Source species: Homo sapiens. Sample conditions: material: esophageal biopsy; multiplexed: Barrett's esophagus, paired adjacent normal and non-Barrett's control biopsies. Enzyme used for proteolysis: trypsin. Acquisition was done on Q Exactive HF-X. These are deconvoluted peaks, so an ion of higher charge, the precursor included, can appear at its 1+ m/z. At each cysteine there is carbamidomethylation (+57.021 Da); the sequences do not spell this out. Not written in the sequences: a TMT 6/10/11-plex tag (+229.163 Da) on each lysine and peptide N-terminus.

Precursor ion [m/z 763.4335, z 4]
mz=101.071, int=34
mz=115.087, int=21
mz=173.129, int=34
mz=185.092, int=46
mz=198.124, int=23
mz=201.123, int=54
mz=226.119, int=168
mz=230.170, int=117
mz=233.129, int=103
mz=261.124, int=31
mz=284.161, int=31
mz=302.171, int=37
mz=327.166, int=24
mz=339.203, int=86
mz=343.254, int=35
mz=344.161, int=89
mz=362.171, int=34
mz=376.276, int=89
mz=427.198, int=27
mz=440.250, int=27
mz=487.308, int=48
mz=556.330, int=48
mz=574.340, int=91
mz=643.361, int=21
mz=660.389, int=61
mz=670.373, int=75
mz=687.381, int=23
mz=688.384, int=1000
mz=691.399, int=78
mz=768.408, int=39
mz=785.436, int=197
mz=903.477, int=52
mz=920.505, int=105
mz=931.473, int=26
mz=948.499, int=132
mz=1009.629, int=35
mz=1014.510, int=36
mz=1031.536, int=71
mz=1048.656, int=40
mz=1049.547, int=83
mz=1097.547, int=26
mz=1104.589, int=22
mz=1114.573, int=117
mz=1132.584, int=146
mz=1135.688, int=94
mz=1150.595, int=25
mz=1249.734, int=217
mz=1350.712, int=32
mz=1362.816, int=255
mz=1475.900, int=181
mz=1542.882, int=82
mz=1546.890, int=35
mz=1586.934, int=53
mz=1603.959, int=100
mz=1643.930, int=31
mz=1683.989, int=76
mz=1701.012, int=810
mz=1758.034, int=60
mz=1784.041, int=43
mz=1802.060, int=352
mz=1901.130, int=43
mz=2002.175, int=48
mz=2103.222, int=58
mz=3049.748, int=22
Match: LSGSNPYTTVTPQIINSKWEK - 0.99
Molecular formula: C130[13C]12H227N30[15N]3O40
Precursor mass error: -0.3 ppm
Matched intensity: 90%
Bonds covered: 18 of 20
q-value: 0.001
Measured neutral mass: 3049.705 Da
Fragment annotation:
| m/z | ion |
|---|---|
| 688.384 | b5 |
| 1701.012 | y10 |
| 1802.060 | y11 |
| 1362.816 | y7 |
| 1249.734 | y6 |
| 785.436 | b6 |
| 1475.900 | y8 |
| 226.119 | int PQ |
| 1132.584 | b9-H2O |
| 948.499 | b7 |
| 230.170 | whole tag |
| 920.505 | a7 |
| 233.129 | int PY-CO |
| 1603.959 | y9 |
| 1135.688 | y5 |
| 574.340 | b4 |
| 344.161 | int PYT-H2O |
| 376.276 | y1 |
| 339.203 | int PQI |
| 1049.547 | b8 |
| 691.399 | y3 |
| 1683.989 | y10-NH3 |
| 670.373 | b5-H2O |
| 1031.536 | b8-H2O |
| 660.389 | a5 |
| 2103.222 | y14 |
| 201.123 | int TV |
| 1586.934 | y9-NH3 |
| 556.330 | b4-H2O |
| 487.308 | b3 |
| 2002.175 | y13 |
| 1784.041 | y11-H2O |
| 1901.130 | y12 |
| 1048.656 | y4 |
| 768.408 | b6-NH3 |
| 302.171 | int TTV |
| 343.254 | b1 |
| 173.129 | int TV-CO |
| 101.071 | immonium Q |
| 362.171 | int PYT |
| 1350.712 | b11 |
| 284.161 | int TTV-H2O |
| 261.124 | int PY |
| 440.250 | int TPQI |
| 931.473 | b7-NH3 |
| 1150.595 | b9 |
| 327.166 | int TPQ |
| 198.124 | int PQ-CO |